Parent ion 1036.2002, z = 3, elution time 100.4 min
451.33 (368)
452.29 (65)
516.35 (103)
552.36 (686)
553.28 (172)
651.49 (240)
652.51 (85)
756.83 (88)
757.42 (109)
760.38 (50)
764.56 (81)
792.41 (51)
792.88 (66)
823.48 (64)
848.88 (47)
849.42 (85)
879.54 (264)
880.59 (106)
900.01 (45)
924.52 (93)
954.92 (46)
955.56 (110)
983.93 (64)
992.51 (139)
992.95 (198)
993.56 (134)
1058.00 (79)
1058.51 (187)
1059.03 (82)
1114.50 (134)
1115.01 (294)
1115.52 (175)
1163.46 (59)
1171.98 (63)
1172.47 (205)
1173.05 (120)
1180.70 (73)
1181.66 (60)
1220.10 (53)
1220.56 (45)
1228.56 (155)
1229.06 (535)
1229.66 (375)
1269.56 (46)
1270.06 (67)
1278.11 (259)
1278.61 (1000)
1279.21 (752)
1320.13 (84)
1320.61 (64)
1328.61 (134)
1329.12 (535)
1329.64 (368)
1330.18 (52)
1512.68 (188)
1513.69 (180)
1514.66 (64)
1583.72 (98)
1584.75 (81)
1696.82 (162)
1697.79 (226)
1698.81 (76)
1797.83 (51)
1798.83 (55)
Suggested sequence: [TMTpro]-AC[Carbamidomethyl]TWTGGC[Carbamidomethyl]TNVALTEGMIDLVTK[TMTpro]
Assignment confidence: very high
Modifications: a TMTpro tag on the N-terminus, carbamidomethylation on C2, carbamidomethylation on C8 and a TMTpro tag on K23 | Theoretical neutral mass: 3105.5794 Da | Matched intensity: 58% | Cleavages seen: 14 of 22 | Source protein: Outer membrane stress sensor protease DegS (KY5_2774, A0A291Q840) | Position in protein: 414-436 | Observed mass: 3105.579 Da
Ion assignments: 451.33 = y1; 452.29 = y1 isotope; 552.36 = y2; 553.28 = y2 isotope; 651.49 = y3; 652.51 = y3 isotope; 756.83 = b11++; 764.56 = y4; 792.41 = b12++; 823.48 = b4; 848.88 = b13++; 879.54 = y5; 880.59 = y5 isotope; 924.52 = b5; 992.95 = b16++; 1058.00 = b17++; 1115.01 = b18++; 1172.47 = b19++; 1180.70 = y8; 1181.66 = y8 isotope; 1229.06 = b20++; 1278.61 = b21++; 1320.13 = b22-H2O++ or b22-NH3++; 1329.12 = b22++; 1512.68 = b11; 1513.69 = b11 isotope; 1583.72 = b12; 1584.75 = b12 isotope; 1696.82 = b13; 1797.83 = b14; 1798.83 = b14 isotope

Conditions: The biological material was derived from Streptomyces formicae. Protein cleavage by trypsin. The measurements used Orbitrap Eclipse as the mass spectrometer and CID for fragmentation. Low-resolution MS/MS; allow 0.5 m/z on fragment masses.